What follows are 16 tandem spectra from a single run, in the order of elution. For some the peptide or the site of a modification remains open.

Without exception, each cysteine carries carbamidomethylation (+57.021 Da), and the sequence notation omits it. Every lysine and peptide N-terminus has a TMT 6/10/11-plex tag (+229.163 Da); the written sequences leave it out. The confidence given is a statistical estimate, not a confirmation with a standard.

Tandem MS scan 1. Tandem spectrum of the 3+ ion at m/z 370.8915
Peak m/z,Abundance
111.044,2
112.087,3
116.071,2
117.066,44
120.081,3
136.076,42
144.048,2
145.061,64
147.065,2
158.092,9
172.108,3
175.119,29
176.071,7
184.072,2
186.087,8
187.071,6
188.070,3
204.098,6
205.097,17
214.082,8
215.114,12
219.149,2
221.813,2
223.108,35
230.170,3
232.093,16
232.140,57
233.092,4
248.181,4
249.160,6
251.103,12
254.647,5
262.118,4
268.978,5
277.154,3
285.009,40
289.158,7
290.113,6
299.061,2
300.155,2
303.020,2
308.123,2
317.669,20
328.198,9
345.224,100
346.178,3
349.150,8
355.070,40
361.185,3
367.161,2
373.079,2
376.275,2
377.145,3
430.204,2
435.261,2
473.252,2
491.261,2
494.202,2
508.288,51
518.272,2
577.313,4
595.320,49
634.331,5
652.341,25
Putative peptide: not identified

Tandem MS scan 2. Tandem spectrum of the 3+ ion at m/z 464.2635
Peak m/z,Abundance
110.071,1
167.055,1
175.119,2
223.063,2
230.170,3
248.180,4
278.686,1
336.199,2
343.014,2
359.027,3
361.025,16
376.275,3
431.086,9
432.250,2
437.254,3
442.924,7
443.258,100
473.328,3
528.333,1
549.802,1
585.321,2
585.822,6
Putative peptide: unidentified

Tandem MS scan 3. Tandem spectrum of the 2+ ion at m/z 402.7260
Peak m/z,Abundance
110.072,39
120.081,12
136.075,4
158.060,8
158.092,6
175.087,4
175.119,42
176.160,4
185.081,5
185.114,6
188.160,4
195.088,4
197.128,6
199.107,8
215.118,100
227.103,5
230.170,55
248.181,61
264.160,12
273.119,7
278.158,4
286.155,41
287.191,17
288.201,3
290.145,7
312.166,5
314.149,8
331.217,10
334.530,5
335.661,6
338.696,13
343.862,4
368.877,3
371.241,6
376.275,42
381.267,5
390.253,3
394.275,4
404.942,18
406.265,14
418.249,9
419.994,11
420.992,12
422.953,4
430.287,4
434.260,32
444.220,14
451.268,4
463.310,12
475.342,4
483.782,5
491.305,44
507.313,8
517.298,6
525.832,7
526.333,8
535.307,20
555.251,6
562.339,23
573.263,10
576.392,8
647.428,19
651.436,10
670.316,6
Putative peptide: no peptide assigned

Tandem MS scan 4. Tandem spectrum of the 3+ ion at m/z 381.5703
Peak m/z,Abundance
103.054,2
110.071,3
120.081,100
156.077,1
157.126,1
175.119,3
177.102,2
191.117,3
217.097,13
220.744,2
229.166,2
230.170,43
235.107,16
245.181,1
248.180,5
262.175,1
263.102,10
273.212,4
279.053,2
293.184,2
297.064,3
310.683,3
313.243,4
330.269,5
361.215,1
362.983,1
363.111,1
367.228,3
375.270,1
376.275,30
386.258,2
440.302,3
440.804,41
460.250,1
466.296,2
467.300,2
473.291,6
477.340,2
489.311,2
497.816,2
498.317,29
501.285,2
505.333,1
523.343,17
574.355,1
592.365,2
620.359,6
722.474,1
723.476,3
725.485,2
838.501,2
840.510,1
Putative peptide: unidentified

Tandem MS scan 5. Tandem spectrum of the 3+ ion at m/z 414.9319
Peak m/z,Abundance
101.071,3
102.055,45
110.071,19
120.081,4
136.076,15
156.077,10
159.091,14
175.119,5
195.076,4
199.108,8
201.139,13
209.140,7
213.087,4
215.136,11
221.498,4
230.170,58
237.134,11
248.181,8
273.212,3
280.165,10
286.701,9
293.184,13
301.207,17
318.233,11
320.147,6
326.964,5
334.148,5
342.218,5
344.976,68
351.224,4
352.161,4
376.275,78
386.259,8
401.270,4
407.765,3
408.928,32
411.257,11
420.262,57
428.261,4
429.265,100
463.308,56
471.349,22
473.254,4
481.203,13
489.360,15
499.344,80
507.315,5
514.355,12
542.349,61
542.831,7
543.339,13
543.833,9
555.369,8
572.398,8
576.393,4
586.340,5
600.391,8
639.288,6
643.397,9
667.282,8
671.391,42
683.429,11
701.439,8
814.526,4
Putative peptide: no confident match

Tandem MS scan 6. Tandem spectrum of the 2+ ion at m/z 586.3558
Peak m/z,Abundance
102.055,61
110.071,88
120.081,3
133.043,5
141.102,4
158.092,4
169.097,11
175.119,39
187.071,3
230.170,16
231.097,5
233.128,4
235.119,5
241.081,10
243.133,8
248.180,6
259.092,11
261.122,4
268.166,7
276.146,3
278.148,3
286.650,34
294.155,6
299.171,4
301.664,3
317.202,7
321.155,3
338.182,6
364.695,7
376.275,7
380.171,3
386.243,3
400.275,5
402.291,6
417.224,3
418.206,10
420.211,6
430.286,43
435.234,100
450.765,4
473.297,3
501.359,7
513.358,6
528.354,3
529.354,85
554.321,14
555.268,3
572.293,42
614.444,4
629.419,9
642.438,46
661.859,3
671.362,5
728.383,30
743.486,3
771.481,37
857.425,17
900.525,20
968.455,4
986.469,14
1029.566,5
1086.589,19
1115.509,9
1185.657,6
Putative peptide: none found
A peptide near this m/z would explain some peaks: SLVLEEEGVHPYR, 3+, precursor 586.32. Ions: y1 175.119, y2 338.182, b2 430.286, y3 435.234, b3 529.354, y4 572.293, b4 642.438, y5 671.362, y6 728.383, b5 771.481, y7 857.425, b6 900.525, y8 986.469, b7 1029.566, b8 1086.589, y9 1115.509, b9 1185.657

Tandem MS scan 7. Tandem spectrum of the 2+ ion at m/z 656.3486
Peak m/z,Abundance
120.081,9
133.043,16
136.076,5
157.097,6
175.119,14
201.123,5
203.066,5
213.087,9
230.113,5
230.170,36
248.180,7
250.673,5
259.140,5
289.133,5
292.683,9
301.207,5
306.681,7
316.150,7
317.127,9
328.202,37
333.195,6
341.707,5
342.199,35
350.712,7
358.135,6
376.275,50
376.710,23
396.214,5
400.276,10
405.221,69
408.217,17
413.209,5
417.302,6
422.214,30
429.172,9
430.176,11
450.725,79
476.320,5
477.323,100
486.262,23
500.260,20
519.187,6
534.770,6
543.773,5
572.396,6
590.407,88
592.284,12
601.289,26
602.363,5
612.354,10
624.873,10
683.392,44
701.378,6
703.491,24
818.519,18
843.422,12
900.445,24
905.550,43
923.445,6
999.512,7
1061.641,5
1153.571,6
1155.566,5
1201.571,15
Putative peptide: CYELAGLTR
Estimated probability: 25%
Could also be: none found
Peak identities: [(230.170, "whole tag"), (133.043, "imm(C(cam))"), (175.119, "y1"), (923.445, "b6"), (259.140, "y2-NH3"), (136.076, "imm(Y)")]

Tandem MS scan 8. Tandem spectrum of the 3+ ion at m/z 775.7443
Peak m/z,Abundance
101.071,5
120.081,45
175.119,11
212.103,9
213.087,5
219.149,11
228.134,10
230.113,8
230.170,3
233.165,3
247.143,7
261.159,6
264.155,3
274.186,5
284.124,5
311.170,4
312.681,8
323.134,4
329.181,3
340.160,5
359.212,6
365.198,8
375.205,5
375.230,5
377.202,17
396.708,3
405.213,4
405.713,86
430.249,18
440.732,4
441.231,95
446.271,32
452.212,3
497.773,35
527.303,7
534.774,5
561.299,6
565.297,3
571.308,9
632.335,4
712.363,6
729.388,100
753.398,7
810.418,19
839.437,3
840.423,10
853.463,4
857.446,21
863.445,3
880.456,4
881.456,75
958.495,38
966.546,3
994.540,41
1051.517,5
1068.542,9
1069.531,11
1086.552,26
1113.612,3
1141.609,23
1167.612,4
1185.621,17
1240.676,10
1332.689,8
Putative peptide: no confident match

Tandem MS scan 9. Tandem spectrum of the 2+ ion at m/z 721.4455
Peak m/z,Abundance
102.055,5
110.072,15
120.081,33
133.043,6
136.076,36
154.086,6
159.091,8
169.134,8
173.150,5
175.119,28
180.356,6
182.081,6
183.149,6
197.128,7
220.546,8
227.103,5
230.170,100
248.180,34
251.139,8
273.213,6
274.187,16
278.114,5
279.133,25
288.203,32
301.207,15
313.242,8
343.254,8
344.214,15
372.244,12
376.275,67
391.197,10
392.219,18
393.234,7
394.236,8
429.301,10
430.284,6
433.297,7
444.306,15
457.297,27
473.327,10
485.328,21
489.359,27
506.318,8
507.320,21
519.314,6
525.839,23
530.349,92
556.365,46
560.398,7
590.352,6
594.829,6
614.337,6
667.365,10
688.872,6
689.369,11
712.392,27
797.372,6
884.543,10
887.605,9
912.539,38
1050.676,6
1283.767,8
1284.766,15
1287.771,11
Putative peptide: no reliable match

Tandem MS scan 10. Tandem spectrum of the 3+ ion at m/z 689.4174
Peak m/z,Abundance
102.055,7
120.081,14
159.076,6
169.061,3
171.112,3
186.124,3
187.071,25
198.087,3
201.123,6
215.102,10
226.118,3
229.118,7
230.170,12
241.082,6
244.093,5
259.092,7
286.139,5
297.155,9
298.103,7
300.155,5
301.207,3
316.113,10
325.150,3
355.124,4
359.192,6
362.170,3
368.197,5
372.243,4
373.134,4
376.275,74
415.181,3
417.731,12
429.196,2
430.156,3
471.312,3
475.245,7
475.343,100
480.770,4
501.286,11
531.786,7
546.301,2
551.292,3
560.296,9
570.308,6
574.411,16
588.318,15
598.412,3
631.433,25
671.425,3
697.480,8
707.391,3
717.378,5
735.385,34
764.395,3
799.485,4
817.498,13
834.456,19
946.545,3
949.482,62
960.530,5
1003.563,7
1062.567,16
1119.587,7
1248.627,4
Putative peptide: unassigned
A peptide near this m/z would explain some peaks: AAESFVDLGEEGGVVK, 3+, precursor 689.05. Ions: b2 372.243, y1 376.275, y2 475.343, b3 501.286, y3 574.411, b4 588.318, y4 631.433, b5 735.385, y6 817.498, b6 834.456, y7 946.545, b7 949.482, y8 1003.563, b8 1062.567, b9 1119.587, b10 1248.627

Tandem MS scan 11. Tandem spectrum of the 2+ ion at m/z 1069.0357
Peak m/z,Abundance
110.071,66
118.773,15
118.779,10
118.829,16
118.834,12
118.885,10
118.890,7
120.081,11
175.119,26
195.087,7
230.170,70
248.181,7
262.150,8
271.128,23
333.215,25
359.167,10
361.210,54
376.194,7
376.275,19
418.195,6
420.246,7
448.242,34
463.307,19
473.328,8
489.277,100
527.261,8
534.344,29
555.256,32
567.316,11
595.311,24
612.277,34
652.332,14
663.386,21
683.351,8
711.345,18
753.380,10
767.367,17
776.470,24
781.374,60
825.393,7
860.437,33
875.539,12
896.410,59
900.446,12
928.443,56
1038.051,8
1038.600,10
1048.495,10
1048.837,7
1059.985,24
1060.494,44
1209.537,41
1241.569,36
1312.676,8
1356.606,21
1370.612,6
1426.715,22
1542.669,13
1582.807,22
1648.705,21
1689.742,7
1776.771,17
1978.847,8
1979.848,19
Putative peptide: not identified

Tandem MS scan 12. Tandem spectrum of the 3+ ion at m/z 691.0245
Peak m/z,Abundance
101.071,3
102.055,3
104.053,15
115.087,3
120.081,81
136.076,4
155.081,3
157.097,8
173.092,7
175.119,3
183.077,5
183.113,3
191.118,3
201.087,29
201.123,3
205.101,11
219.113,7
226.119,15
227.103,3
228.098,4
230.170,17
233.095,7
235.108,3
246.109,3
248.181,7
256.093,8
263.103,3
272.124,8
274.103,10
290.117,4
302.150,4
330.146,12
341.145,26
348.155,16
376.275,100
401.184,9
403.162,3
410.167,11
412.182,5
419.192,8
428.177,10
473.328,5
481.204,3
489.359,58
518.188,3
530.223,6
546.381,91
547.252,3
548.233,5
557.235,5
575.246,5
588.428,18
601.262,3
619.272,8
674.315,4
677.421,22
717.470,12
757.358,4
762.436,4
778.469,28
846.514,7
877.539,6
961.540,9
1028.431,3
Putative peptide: not identified

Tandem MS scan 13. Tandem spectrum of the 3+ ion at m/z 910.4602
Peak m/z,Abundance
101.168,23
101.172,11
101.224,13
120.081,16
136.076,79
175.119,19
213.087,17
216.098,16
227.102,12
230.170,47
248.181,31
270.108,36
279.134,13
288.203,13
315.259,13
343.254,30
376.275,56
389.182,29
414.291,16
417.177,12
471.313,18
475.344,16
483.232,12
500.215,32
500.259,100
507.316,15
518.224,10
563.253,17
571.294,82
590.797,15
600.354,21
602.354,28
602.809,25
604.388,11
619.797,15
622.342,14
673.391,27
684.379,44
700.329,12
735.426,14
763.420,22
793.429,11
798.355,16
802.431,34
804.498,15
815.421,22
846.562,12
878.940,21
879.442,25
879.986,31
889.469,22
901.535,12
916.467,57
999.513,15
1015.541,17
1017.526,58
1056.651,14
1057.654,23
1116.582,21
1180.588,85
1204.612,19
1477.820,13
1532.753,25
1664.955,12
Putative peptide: no peptide assigned
A peptide near this m/z would explain some peaks: IAGEYPLEIEVK, 2+, precursor 910.04. Ions: y1 376.275, b2 414.291, b3 471.313, y2 475.344, b4 600.354, y3 604.388, b5 763.420, y7 1056.651

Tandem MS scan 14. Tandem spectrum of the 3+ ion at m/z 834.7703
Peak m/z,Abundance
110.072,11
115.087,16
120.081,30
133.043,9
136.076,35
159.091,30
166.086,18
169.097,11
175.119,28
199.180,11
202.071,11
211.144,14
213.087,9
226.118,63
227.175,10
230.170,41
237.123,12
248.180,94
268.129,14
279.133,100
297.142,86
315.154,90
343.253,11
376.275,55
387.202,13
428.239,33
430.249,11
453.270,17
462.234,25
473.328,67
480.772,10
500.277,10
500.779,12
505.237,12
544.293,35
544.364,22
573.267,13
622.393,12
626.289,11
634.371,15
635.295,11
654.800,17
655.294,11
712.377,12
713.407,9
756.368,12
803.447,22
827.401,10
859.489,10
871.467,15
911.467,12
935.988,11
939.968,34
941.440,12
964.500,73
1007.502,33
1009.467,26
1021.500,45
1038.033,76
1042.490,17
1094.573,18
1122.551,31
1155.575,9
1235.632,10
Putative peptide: LDYDSEGLILLTNNGELTHR
Estimated probability: 50%
Could also be: none found
Peak identities: [(230.170, "whole tag"), (136.076, "imm(Y)"), (1122.551, "b8"), (175.119, "y1"), (1009.467, "b7"), (712.377, "y6"), (343.253, "b1"), (110.072, "imm(H)"), (1235.632, "b9")]

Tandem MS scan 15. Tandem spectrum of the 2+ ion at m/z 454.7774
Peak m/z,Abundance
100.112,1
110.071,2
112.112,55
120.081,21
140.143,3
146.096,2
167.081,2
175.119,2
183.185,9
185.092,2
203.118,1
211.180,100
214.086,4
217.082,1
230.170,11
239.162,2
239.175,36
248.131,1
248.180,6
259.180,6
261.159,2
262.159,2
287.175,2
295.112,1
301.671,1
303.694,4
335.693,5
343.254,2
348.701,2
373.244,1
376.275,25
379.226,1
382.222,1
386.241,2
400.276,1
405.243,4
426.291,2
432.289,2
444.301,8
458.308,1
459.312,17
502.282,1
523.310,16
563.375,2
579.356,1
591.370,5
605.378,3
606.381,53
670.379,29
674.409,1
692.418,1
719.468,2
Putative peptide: unassigned

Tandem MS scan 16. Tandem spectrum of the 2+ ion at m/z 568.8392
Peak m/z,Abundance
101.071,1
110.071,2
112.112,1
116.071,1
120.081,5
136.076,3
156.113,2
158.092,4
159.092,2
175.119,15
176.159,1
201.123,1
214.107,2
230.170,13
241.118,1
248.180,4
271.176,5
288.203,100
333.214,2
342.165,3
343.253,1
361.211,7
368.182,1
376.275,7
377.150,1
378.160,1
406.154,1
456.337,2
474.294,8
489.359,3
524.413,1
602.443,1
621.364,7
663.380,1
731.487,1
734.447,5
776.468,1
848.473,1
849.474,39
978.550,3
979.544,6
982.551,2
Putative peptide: MLFLDLR
Estimated probability: 85%
Could also be: none found
Peak identities: [(288.203, "y2"), (849.474, "b5"), (175.119, "y1"), (230.170, "whole tag"), (474.294, "b2"), (361.211, "b1"), (621.364, "b3"), (120.081, "imm(F)"), (271.176, "y2-NH3"), (734.447, "b4"), (158.092, "y1-NH3"), (333.214, "a1"), (776.468, "y6"), (663.380, "y5")]

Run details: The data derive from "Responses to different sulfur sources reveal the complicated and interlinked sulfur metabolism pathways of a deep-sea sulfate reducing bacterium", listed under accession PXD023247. This sample is of Oceanidesulfovibrio marinus origin. Conditions of this sample: run type: fraction series; strain: CS1; material: cells. The proteins were cleaved with trypsin. Mass spectrometer Q Exactive Plus, fragmentation HCD.